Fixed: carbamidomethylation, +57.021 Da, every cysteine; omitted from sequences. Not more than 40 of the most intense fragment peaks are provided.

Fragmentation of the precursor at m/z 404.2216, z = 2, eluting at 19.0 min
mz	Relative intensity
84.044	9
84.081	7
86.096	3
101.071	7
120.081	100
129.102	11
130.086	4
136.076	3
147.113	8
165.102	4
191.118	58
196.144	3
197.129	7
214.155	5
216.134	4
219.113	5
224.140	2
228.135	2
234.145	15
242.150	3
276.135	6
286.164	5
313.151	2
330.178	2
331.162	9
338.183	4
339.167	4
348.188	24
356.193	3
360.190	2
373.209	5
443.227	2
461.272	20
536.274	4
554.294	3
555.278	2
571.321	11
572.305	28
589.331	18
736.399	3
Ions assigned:
147.113: y1 +K
234.145: y2 +S
348.188: y3 +N
461.272: y4 +I
589.331: y5 +Q
736.399: y6 +F
219.113: b2 +AF
129.102: y1-H2O
130.086: y1-NH3
216.134: y2-H2O
330.178: y3-H2O
331.162: y3-NH3
571.321: y5-H2O
572.305: y5-NH3
286.164: y5-H2O++
360.190: y6-NH3++
443.227: b4-NH3
191.118: a2
214.155: internal QI-CO
228.135: internal IN
242.150: internal QI
276.135: internal FQ
356.193: internal QIN
84.044: immonium Q-NH3
84.081: immonium K-NH3
86.096: immonium L/I
101.071: immonium Q
120.081: immonium F
Peptide call: AFQINSK
Conf.: 0.99
Modifications: none; Molecular formula: C36H58N10O11; Theoretical neutral mass: 806.4287 Da; Error: -0.0 ppm; Explained intensity: 90%; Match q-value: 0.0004; Taxon: Pisum sativum; Measured neutral mass: 806.429 Da; Stretches of unproven order: none

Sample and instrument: The sample comes from Lathyrus oleraceus. Conditions of this sample: material: chloroplast membrane fraction; extract: sucrose gradient membrane fraction, in-gel tryptic digest. The protease here was trypsin. The spectra were recorded on Orbitrap Eclipse.